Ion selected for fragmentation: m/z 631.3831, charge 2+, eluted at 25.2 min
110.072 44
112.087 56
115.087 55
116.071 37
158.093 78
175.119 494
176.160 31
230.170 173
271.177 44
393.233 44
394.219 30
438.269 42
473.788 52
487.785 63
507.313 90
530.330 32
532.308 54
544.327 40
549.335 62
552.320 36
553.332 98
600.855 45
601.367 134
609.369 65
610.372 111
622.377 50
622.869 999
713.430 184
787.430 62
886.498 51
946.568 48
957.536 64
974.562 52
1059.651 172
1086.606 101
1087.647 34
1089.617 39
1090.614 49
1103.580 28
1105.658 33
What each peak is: 175.119 y(1), 713.430 y(7), 393.233 b(1), 549.335 b(2), 974.562 b(7), 487.785 b(7)++, 1087.647 b(8), 544.327 b(8)++, 158.093 y(1)-NH3, 271.177 y(2)-NH3, 532.308 b(2)-NH3, 787.430 b(5)-NH3, 394.219 b(5)-NH3++, 886.498 b(6)-NH3, 957.536 b(7)-NH3, 946.568 a(7), 1059.651 a(8), 622.377 parent-H2O++, 622.869 parent-NH3++, 112.087 immonium R-NH3, 230.170 whole tag
Best hit: (+229.16)-YRPGTVALR
Match probability: 98%
Modifications: a TMT 6/10/11-plex tag on the N-terminus
Chemical formula: C54[13C]4H97N16[15N]O14
Monoisotopic mass: 1260.7505 Da
Mass error: +0.9 ppm
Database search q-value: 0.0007
Order not shown by the fragments: P3-A7

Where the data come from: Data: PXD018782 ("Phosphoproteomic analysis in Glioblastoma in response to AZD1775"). Organism of origin: Homo sapiens. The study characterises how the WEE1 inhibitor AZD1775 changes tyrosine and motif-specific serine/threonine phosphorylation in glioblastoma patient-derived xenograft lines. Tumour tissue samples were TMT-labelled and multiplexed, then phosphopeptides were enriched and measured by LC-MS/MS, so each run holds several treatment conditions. Protease for the digest: trypsin. The peptide ions were fragmented by HCD.